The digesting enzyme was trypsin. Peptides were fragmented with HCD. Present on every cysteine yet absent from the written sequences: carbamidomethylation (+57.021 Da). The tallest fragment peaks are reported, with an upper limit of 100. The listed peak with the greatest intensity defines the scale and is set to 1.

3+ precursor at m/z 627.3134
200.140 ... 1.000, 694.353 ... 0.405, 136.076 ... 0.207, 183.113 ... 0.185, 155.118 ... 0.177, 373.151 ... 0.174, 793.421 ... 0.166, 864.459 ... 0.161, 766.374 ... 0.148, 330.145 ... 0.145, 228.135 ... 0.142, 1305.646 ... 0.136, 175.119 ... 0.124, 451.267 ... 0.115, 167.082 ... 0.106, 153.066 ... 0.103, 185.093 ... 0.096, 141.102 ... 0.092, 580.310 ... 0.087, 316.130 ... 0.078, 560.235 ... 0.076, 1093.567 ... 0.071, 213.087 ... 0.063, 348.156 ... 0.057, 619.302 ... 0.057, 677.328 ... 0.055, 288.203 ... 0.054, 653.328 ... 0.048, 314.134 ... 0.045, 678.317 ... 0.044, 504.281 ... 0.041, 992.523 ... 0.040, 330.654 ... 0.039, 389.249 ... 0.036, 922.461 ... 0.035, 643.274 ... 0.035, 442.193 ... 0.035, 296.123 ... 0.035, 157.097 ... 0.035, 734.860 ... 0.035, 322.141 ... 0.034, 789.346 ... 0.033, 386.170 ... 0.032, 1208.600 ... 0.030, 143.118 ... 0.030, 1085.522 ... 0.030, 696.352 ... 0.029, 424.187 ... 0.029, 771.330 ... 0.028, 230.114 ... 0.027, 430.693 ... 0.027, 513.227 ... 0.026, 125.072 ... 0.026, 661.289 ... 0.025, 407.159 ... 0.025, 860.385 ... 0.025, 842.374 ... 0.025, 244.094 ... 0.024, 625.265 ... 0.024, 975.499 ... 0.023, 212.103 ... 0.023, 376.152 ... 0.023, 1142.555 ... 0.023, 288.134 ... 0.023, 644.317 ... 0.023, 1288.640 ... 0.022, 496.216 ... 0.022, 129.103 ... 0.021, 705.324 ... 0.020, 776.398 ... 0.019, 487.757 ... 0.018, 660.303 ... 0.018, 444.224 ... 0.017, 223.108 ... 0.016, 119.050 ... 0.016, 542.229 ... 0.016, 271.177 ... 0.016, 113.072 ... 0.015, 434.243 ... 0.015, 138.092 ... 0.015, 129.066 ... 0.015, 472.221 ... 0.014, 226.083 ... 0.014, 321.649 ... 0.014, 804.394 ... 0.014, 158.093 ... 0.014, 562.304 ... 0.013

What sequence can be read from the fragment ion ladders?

The neutral mass of the precursor (m/z 627.3134, 3+) is 1878.918 Da.

y ions read from the C-terminal end; the starting point is water plus a proton (19.018):
y1 175.119: +156.101 = R
y2 288.203: +113.084 = L/I
y3 451.267: +163.064 = Y
y4 580.310: +129.043 = E
y5 694.353: +114.043 = N
y6 793.421: +99.068 = V
y7 864.459: +71.038 = A
y8 992.523: +128.064 = Q
y9 1093.567: +101.044 = T
y10 1208.600: +115.033 = D
y11 1305.646: +97.046 = P
Delta (MH+ - last y): 574.28 = a stretch of undetermined residues

These steps get as far as [gap 574.28]PDTQAVNEYLR, leaving the gaps open. Leu and Ile weigh the same, so both are written L.

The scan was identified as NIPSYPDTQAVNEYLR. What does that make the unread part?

574.28 Da is NIPSY, whose residues add up to 574.275.
The whole peptide comes to 1878.911 Da, against 1878.918 measured.

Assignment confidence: 99%
Peaks accounted for: 200.140 [a2] | 694.353 [y5] | 136.076 [Y immonium] | 793.421 [y6] | 864.459 [y7] | 330.145 [PSY-H2O internal] | 228.135 [b2] | 1305.646 [y11] | 175.119 [y1] | 451.267 [y3] | 167.082 [PS-H2O internal] | 185.093 [PS internal] | 580.310 [y4] | 560.235 [PSYPD internal] | 1093.567 [y9] | 213.087 [PD internal] | 348.156 [PSY internal] | 677.328 [y5-NH3] | 288.203 [y2] | 653.328 [y11++] | 314.134 [PDT internal] | 992.523 [y8] | 442.193 [PDTQ internal] | 296.123 [PDT-H2O internal] | 157.097 [PS-CO internal] | 734.860 [y12++] | 1208.600 [y10] | 230.114 [TQ internal] | 407.159 [NEY internal] | 244.094 [NE internal] | 975.499 [y8-NH3] | 212.103 [TQ-H2O internal] | 376.152 [YPD internal] | 644.317 [y11-H2O++] | 776.398 [y6-NH3] | 487.757 [y8-H2O++] | 271.177 [y2-NH3] | 434.243 [y3-NH3] | 226.083 [NE-H2O internal] | 158.093 [y1-NH3] | 562.304 [y4-H2O]